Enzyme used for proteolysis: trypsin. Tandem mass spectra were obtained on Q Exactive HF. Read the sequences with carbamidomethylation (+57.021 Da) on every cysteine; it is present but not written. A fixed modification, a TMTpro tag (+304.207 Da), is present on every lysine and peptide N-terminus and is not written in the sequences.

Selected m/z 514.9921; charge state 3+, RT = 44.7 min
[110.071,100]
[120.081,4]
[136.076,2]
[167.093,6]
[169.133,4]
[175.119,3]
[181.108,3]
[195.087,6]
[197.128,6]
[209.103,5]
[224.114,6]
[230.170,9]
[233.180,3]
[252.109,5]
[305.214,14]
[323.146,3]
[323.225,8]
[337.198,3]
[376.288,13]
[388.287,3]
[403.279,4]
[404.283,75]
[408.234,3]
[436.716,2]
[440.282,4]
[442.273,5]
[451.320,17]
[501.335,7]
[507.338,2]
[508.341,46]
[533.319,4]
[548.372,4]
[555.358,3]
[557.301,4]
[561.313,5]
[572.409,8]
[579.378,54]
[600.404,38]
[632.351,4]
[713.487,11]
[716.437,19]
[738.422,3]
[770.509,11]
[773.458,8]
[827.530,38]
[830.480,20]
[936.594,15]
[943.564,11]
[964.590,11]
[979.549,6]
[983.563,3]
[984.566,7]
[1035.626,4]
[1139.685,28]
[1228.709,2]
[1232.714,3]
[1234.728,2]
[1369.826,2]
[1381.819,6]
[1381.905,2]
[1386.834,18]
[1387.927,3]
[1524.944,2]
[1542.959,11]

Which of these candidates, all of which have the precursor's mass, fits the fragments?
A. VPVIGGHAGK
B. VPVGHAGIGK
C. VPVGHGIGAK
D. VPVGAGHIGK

The answer is A. Matched b and y ions per candidate: 16 for A, 8 for B, 8 for C and 8 for D.

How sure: firm
Marked peaks: 110.071: immonium H | 404.283: b1 | 579.378: y3 | 508.341: y2 | 827.530: b6 | 600.404: b3 | 1139.685: y9 | 830.480: y6 | 716.437: y4 | 451.320: y1 | 936.594: a7 | 305.214: cleaved tag | 376.288: a1 | 1542.959: p | 770.509: b5 | 713.487: b4 | 943.564: y7 | 964.590: b7 | 773.458: y5 | 572.409: a3 | 501.335: b2 | 197.128: internal PV | 167.093: internal GH-CO | 195.087: internal GH | 252.109: internal GGH | 209.103: internal HA | 561.313: internal PVIGGH | 169.133: internal PV-CO | 1035.626: b8 | 181.108: internal HA-CO | 323.146: internal GGHA